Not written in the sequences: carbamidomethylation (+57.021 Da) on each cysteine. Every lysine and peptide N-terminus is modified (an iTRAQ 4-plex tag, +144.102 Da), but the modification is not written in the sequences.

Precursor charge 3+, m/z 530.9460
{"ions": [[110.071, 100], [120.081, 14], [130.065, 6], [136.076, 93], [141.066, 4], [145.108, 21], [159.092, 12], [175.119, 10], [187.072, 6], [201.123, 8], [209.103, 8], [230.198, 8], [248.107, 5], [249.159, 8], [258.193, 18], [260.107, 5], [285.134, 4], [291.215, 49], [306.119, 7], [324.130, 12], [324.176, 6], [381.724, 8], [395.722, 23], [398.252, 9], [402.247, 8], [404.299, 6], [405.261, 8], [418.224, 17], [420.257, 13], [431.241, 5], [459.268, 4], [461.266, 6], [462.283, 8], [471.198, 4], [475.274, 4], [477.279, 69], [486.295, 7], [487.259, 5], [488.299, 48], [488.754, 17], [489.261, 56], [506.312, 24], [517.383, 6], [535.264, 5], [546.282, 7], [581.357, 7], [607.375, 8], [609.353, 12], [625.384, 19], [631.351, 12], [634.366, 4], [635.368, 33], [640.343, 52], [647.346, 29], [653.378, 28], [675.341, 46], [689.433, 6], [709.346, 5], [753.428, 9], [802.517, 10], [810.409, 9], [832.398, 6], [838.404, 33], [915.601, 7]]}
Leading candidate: LCAWYLYGEK [99%]
Explained intensity: 50% | Cleavages seen: 9 of 9 | From protein: Malonyl-CoA decarboxylase, mitochondrial (Mlycd, Q99J39) | Measured neutral mass: 1589.816 Da | Order taken from the database: none
Marked peaks: 291.22 = y1+ | 420.26 = y2+ | 477.28 = y3+ | 640.34 = y4+ | 753.43 = y5+ | 258.19 = b1+ | 418.22 = b2+ | 489.26 = b3+ | 675.34 = b4+ | 838.40 = b5+ | 402.25 = y2-H2O+ | 459.27 = y3-H2O+ | 230.20 = a1+ | 461.27 = a3+ | 647.35 = a4+ | 810.41 = a5+ | 187.07 = int GE | 136.08 = imm(Y) | 159.09 = imm(W) | 145.11 = intact tag

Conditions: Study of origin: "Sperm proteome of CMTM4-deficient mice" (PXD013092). The sample material stems from Mus musculus. Sample details: material: sperm; itraq mix: Cmtm4 knockout and wild type. Enzyme used for proteolysis: trypsin. Spectrometer: Q Exactive.